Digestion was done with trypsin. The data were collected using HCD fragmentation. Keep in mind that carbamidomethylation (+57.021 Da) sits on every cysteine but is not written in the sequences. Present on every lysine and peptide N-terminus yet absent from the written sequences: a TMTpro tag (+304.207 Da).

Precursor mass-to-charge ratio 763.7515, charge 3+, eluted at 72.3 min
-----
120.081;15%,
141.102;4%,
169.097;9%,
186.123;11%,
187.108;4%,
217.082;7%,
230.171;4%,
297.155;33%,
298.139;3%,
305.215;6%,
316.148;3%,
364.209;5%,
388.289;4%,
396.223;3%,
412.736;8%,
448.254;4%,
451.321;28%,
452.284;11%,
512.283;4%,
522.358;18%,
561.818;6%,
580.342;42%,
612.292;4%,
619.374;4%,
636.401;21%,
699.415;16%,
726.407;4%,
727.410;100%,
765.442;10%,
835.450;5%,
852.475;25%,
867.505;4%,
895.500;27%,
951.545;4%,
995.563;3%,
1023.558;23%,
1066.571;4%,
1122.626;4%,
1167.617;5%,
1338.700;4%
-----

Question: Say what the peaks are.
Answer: immonium F (120.081), internal-PA-CO (141.102), internal-PA (169.097), internal-VS (187.108), internal-TD (217.082), internal-PAQ (297.155), internal-VTD-H2O (298.139), intact tag (305.215), internal-VTD (316.148), internal-PAQV (396.223), y1 (451.321), b1 (452.284), y2 (522.358), b2 (580.342), y3-NH3 (619.374), y3 (636.401), a3 (699.415), b3 (727.410), y4 (765.442), y5-NH3 (835.450), y5 (852.475), a5 (867.505), b5 (895.500), y6 (951.545), a6 (995.563), b6 (1023.558), y7 (1066.571), b7 (1122.626), y8 (1167.617), b9 (1338.700)

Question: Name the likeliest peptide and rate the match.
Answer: FQFPAQVTDVSENAK
Assignment confidence: 0.99

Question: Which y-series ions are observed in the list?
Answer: y1, y2, y3, y4, y5, y6, y7 and y8.

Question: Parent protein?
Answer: Serine/threonine-protein kinase MRCK alpha (CDC42BPA, Q5VT25), residues 301 to 315.

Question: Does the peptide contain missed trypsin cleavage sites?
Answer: No missed sites.